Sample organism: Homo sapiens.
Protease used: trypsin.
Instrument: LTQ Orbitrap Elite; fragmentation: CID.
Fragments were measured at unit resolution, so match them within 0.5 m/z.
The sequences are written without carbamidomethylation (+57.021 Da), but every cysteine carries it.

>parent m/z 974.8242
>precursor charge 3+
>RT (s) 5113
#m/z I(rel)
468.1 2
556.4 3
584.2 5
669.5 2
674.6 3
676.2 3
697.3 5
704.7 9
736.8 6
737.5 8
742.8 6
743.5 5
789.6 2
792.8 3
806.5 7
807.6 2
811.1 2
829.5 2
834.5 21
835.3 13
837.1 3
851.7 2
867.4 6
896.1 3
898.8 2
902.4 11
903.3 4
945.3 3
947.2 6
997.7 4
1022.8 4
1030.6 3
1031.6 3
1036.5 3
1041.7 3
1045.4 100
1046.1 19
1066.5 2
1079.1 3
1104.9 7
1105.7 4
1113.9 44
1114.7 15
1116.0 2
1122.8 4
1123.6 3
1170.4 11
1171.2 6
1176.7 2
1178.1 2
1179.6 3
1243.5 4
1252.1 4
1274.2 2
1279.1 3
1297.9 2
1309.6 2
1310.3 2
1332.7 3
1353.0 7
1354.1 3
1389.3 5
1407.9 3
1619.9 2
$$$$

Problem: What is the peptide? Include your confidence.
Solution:
1) AFSDYIHPVCLPDRETAASLLQAGYK | confident, 99%

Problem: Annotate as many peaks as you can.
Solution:
y19²⁺ 1045.4
y20²⁺ 1113.9
b7 834.5
b7 13C 835.3
y21²⁺ or b21-H2O²⁺ 1170.4
y24³⁺ 902.4
y13²⁺ 704.7
y24²⁺ 1353.0
y17²⁺ 947.2
b5 584.2
y13 1407.9
b9 1030.6
y15 1619.9